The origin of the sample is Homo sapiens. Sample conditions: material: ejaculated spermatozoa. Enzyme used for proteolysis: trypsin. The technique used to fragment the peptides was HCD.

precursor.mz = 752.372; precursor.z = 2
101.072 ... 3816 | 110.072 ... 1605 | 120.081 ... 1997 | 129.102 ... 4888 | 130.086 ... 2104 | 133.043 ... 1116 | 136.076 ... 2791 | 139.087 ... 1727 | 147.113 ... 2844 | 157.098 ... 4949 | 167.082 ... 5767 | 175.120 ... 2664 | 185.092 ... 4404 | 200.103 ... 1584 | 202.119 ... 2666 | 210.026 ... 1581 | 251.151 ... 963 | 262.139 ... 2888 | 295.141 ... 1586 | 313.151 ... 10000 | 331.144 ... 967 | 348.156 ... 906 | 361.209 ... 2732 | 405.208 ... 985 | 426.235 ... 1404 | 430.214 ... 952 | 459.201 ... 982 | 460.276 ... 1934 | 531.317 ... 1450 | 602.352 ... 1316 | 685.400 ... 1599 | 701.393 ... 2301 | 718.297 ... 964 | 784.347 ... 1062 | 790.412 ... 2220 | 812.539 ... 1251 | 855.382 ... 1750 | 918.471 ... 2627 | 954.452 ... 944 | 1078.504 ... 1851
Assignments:
  147.113 y1+ +K
  262.139 y2+ +D
  361.209 y3+ +V
  460.276 y4+ +V
  531.317 y5+ +A
  602.352 y6+ +A
  790.412 y8+ +GM
  918.471 y10+ +GA
  1078.504 y11+ +C(+57.02)
  185.092 b2+ +(+42.01)-AA
  313.151 b3+ +Q
  426.235 b4+ +L
  129.102 y1-H2O+
  130.086 y1-NH3+
  167.082 b2-H2O+
  295.141 b3-H2O+
  157.098 a2+
  200.103 int. AQ
  331.144 int. LC(+57.02)G
  459.201 int. QLC(+57.02)G
  101.072 imm. Q
  133.043 imm. C(cam)
Ranking:
1. (+42.01)-AAQLC(+57.02)GAGMAAVVDK, 99%
Modifications: acetylation on the N-terminus and carbamidomethylation on C5
Chemical formula: C62H106N18O21S2
Calculated monoisotopic mass: 1502.7221 Da
From protein: Hexokinase-1 (HK1, P19367)
Protein positions: 830-844